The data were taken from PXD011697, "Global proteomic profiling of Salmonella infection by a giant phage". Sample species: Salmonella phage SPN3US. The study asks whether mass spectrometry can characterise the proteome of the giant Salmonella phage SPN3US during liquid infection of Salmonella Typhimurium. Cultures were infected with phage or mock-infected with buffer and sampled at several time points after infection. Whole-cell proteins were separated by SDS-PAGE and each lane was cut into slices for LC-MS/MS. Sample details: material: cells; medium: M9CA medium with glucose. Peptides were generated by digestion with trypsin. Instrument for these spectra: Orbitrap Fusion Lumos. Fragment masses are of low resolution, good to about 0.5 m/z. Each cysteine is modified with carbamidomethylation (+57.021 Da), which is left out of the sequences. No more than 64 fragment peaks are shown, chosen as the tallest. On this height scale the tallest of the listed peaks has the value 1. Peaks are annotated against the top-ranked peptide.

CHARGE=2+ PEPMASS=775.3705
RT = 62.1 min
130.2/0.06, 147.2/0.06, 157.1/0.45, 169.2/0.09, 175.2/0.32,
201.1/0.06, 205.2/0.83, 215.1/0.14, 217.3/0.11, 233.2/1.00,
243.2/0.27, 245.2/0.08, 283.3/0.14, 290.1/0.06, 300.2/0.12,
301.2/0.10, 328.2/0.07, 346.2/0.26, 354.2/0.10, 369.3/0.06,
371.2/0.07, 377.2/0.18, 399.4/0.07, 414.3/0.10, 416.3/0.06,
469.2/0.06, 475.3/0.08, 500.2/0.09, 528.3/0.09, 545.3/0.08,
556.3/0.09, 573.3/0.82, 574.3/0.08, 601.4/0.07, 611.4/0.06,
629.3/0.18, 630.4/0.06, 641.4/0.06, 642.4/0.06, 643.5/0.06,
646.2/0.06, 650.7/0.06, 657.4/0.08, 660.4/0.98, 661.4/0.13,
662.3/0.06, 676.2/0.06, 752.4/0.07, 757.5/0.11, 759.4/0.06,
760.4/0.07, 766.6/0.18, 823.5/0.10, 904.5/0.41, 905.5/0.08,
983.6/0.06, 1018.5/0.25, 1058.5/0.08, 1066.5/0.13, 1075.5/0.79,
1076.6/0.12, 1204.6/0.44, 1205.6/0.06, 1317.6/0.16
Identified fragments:
175.2,y1+ +R
290.1,y2+ +D
377.2,y3+ +S
573.3,y5+ +PV
660.4,y6+ +S
904.5,y8+ +ML
1018.5,y9+ +N
1075.5,y10+ +G
1204.6,y11+ +E
1317.6,y12+ +L
233.2,b2+ +TM
346.2,b3+ +L
475.3,b4+ +E
646.2,b6+ +GN
157.1,y1-H2O+
556.3,y5-NH3+
1058.5,y10-NH3+
215.1,b2-H2O+
328.2,b3-H2O+
629.3,b6-NH3+
759.4,b7-H2O+
760.4,b7-NH3+
205.2,a2+
766.6,p-H2O++
574.3,y5+ 13C
630.4,b6-NH3+ 13C
661.4,y6+ 13C
905.5,y8+ 13C
1076.6,y10+ 13C
1205.6,y11+ 13C
Assignment: TMLEGNMLSPVSDR - 0.99
Chemical formula: C63H108N18O23S2; Backbone bonds with an ion: 10 of 13; Taxon: Salmonella phage; Precursor neutral mass: 1548.726 Da